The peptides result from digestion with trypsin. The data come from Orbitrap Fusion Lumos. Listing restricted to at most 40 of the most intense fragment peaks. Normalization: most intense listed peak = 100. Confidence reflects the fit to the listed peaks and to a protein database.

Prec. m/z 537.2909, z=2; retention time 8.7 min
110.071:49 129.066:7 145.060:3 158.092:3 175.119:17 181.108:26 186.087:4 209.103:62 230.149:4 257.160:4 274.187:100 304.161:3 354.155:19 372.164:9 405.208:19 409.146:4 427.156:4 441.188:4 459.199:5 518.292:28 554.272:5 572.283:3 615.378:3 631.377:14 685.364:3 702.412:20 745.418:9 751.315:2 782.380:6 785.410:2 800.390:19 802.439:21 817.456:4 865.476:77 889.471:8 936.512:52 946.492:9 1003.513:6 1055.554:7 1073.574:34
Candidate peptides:
1. HAYSILDVR: very high
Molecular formula: C48H76N14O14
Calculated mass: 1072.5665 Da
Mass error: +0.7 ppm
Cleavages seen: 8 of 8
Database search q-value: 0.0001
Order not shown by the fragments: none
Peak identities: 110.071 H immonium, 158.092 y1-NH3, 175.119 y1, 181.108 a2, 209.103 b2, 257.160 y2-NH3, 274.187 y2, 354.155 b3-H2O, 372.164 b3, 441.188 b4-H2O, 459.199 b4, 554.272 b5-H2O, 572.283 b5, 615.378 y5, 685.364 b6, 702.412 y6, 782.380 b7-H2O, 800.390 b7, 865.476 y7, 936.512 y8, 1073.574 precursor